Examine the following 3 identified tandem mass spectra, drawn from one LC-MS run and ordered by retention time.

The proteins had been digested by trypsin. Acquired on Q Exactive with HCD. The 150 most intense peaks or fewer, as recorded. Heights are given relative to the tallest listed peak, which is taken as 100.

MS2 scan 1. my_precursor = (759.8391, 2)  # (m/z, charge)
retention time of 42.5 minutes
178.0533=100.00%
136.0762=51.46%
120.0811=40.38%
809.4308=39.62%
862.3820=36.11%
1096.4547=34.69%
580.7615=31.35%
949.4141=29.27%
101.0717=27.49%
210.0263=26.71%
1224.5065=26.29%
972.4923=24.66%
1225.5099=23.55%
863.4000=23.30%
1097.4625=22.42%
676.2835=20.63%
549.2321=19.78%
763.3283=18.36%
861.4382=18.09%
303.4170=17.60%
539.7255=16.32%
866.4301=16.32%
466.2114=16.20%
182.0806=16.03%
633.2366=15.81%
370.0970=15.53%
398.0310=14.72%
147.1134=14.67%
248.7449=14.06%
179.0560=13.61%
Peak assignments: y1 +Y at 182.0806, b5 at 676.2835, b7 +SV at 862.3820, b8 +S at 949.4141, b9 +M(ox) at 1096.4547, b10 +Q at 1224.5065, b9-H2O^2+ at 539.7255, imm Q at 101.0717, imm F at 120.0811, imm Y at 136.0762, b9 isotope at 1097.4625, b10 isotope at 1225.5099
Leading candidate: FC(cam)RPDSVSM(ox)QLY [very high, 99%]
Chemical formula: C65H99N17O21S2
Theoretical neutral mass: 1517.6643 Da
Bonds covered: 6 of 11
Order not fixed by the main ion series: F1-D5, S6-V7

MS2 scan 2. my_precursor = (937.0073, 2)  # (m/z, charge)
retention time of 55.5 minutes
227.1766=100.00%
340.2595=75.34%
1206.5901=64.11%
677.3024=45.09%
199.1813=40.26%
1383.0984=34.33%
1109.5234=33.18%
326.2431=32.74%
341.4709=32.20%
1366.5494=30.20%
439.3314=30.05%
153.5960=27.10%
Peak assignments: y10 at 1109.5234, y11 +P at 1206.5901, b2 +LL at 227.1766, b3 +I at 340.2595, b4 +V at 439.3314, a2 at 199.1813, internal-LIV at 326.2431, internal-PAQDHQ at 677.3024
Leading candidate: LLIVLDPAQDHQPITEA [high, 90%]
Chemical formula: C84H137N21O27
Theoretical neutral mass: 1871.9993 Da
Bonds covered: 5 of 16
Order not fixed by the main ion series: L5-D6, A8-A17

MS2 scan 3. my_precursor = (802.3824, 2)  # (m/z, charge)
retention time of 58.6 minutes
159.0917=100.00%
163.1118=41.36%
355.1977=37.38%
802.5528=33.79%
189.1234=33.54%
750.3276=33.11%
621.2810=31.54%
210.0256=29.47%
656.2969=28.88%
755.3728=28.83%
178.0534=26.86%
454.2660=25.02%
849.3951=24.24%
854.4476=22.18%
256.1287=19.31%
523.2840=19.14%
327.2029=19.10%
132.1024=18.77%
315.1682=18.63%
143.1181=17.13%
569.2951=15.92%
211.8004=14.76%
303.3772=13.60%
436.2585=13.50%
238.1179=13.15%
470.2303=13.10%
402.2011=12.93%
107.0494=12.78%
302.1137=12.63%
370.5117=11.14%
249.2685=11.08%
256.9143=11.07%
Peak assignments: y1 +L at 132.1024, y2 +G at 189.1234, y8 at 621.2810, y9 +E at 750.3276, y10 +V at 849.3951, b6 at 656.2969, b7 +V at 755.3728, b8 +V at 854.4476, y4-H2O at 315.1682, y5-H2O at 402.2011, internal-PSA-H2O at 238.1179, internal-PSA at 256.1287, internal-DW at 302.1137, internal-PSAV at 355.1977, internal-PSAVV at 454.2660, imm W at 159.0917
Leading candidate: VDWPSAVVEGGSSGSGL [high, 90%]
Chemical formula: C69H106N18O26
Theoretical neutral mass: 1602.7526 Da
Bonds covered: 6 of 16
Order not fixed by the main ion series: V1-A6, G10-S15